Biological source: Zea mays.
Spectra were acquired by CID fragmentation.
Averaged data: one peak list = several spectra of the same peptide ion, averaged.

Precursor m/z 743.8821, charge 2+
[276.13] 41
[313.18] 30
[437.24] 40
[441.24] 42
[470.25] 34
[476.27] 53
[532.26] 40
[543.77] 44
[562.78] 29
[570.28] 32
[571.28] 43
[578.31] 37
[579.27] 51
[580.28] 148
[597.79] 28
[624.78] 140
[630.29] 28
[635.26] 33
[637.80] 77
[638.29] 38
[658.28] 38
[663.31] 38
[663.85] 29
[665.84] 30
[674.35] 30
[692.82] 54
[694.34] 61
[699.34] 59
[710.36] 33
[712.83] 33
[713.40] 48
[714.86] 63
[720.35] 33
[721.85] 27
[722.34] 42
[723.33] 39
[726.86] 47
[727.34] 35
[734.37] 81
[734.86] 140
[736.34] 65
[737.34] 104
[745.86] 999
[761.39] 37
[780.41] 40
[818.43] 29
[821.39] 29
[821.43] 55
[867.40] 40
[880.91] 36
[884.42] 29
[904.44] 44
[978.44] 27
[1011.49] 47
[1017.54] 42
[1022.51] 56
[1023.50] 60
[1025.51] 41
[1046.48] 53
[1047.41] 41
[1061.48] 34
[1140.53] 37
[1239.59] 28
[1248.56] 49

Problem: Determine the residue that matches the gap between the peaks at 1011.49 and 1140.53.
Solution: With a residue mass of 129.04, glutamate (E) matches the gap of 129.04.

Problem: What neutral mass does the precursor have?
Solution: Using (m/z − 1.00728) × 2, the mass is 1485.750 Da.

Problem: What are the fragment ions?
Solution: 476.27 -> y4+; 821.43 -> y7+ +IMT; 1022.51 -> y9+ +NS; 580.28 -> y10++ +H; 637.80 -> y11++ +D; 694.34 -> y12++ +L; 579.27 -> b5+; 1011.49 -> b9+; 1140.53 -> b10+ +E; 1239.59 -> b11+ +V; 571.28 -> y10-H2O++; 761.39 -> b7-H2O+; 734.86 -> p-H2O++; 638.29 -> y11++ 13C; 1023.50 -> y9+ 13C

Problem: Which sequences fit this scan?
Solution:
#1 VLDHNSIMTEVTK	almost certain

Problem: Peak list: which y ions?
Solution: y4, y7, y9, y10, y11 and y12.

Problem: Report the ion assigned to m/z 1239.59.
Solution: m/z 1239.59 is labelled b11+, which refers to the first 11 residues (VLDHNSIMTEV), charge 1+.

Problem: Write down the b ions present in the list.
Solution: b5, b9, b10 and b11.